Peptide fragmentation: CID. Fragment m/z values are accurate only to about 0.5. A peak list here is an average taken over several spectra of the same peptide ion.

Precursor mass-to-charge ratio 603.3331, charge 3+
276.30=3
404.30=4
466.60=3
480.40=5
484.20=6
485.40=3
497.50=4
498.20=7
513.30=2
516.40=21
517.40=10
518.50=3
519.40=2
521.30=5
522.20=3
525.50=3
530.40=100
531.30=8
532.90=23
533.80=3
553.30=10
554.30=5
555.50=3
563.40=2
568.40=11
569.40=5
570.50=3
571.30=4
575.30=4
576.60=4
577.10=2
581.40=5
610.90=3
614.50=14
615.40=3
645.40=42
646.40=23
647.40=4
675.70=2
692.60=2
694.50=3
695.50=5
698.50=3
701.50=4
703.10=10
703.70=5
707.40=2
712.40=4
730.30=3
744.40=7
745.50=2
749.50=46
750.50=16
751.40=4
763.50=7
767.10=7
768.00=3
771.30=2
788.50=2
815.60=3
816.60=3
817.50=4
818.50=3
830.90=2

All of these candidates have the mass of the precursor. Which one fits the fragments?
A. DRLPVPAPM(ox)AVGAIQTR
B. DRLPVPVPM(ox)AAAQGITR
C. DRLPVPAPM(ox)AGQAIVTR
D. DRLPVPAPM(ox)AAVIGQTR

Select A (DRLPVPAPM(ox)AVGAIQTR).

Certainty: 99%
Fragment ions:
* 276.30 = y2+
* 404.30 = y3+
* 517.40 = y4+
* 645.40 = y6+
* 744.40 = y7+
* 815.60 = y8+
* 530.40 = y10++
* 614.50 = y12++
* 581.40 = b5+
* 749.50 = b7+
* 532.90 = b10++
* 703.10 = b14++
* 563.40 = b5-H2O+
* 553.30 = a5+
* 518.50 = y4+ iso1
* 745.50 = y7+ iso1
* 750.50 = b7+ iso1